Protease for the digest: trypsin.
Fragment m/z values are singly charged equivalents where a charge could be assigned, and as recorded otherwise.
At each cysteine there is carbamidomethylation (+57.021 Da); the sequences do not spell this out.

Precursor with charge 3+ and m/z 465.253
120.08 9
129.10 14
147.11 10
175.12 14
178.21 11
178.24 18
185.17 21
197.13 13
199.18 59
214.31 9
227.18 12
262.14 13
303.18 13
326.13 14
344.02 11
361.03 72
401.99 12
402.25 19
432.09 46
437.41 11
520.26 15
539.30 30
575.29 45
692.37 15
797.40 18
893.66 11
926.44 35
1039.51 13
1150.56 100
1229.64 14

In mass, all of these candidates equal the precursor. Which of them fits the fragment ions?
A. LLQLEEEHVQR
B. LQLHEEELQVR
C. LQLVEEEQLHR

A; LLQLEEEHVQR.

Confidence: very high
Explained peaks:
175.12  y_1
303.18  y_2
402.25  y_3
539.30  y_4
797.40  y_6
926.44  y_7
1039.51  y_8
520.26  y_8^2+
227.18  b_2
1150.56  y_9-17
575.29  y_9-18^2+
199.18  a_2